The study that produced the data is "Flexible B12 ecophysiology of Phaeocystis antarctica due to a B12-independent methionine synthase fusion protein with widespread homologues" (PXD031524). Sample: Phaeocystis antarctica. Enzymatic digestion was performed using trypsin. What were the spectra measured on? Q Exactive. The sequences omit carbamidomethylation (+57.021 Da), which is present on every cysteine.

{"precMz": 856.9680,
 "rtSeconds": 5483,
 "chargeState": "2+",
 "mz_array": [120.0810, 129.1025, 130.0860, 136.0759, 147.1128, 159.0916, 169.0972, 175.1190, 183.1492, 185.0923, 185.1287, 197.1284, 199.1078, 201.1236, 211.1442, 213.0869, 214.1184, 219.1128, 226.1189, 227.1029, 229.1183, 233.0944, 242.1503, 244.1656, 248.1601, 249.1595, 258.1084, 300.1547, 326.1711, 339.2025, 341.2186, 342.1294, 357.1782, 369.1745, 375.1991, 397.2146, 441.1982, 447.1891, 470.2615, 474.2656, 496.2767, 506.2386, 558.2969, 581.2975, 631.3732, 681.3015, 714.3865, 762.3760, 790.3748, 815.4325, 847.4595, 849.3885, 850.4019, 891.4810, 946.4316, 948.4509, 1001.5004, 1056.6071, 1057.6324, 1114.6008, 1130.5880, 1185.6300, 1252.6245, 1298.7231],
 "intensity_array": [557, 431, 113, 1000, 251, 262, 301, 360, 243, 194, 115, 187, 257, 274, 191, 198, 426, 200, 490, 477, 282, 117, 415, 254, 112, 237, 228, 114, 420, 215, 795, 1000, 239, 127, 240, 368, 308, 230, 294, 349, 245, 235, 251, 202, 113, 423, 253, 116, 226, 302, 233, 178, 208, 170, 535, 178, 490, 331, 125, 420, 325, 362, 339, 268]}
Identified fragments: 147.1128 [y1], 244.1656 [y2], 341.2186 [y3], 1130.5880 [y10], 229.1183 [b2], 470.2615 [b4], 129.1025 [y1-H2O], 130.0860 [y1-NH3], 201.1236 [a2], 339.2025 [internal QLP], 357.1782 [internal DIQ], 447.1891 [internal PADY], 120.0810 [immonium F], 136.0759 [immonium Y]
Possible identities: {"IDIQLPADYPFVPPK": "99%"}
Modifications: none
Chemical formula: C83H125N17O22
Theoretical neutral mass: 1711.9185 Da
Bond coverage: 6 of 14
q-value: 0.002
Protein's organism: Phaeocystis antarctica
Observed mass: 1711.921 Da